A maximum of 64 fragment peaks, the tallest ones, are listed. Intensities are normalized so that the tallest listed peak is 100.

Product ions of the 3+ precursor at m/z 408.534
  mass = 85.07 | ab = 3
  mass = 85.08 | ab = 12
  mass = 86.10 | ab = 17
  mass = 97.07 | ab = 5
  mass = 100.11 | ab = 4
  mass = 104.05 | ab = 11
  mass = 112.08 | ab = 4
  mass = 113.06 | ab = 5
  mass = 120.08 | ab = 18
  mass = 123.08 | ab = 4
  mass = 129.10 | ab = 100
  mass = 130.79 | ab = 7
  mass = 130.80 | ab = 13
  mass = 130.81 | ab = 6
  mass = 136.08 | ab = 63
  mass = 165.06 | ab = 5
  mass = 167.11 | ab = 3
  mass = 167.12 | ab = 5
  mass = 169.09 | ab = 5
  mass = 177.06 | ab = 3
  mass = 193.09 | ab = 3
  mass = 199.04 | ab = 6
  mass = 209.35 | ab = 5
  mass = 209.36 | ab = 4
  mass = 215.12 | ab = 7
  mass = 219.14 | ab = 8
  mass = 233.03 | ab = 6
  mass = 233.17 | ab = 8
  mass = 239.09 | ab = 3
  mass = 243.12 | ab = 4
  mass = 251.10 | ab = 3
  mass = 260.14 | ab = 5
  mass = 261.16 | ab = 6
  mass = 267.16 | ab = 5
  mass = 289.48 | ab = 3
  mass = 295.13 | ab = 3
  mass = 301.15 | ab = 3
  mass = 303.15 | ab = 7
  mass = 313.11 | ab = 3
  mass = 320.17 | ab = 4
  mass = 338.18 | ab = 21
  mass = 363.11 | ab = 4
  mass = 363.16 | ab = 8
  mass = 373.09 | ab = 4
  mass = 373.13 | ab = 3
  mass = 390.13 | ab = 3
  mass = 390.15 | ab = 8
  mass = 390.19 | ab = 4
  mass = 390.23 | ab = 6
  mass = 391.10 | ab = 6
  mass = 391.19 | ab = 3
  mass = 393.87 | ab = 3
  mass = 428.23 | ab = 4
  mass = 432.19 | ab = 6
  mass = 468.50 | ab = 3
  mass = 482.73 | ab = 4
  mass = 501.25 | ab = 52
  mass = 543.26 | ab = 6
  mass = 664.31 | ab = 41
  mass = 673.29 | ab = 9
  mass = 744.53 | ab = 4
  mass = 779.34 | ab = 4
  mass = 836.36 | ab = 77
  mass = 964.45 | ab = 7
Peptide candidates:
1. KMKGDYYRY, 0.99
Formula: C56H82N14O15S
Explained intensity: 46%
Backbone bonds with an ion: 6 of 8
Observed mass: 1222.580 Da
Residues whose order the peaks leave open: K1-M2, R8-Y9
Ions assigned:
104.05,imm M
136.08,imm Y
243.12,b2-NH3
260.14,b2
301.15,int(KGD)
320.17,y2-H2O
338.18,y2
428.23,b4-NH3
432.19,int(MKGD)
482.73,y7(2+)
501.25,y3
543.26,b5-NH3
664.31,y4
779.34,y5
836.36,y6
964.45,y7

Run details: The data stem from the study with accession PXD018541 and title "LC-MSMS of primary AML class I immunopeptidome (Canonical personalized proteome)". Species of origin: Homo sapiens. The study sought tumor-specific antigens for an anti-leukemia vaccine by deep profiling of MHC class I-presented peptides from primary acute myeloid leukemia samples of 19 patients. Immunopeptidomes were searched against personalized canonical proteomes derived from each patient's RNA sequencing. One patient sample was expanded as a xenograft tumor in immunodeficient mice. Conditions of this sample: material: leukemic blasts; clinical group: acute myeloid leukemia; extract: MHC class I peptides. Protease: none. The mass spectrometer used for acquisition was Q Exactive HF.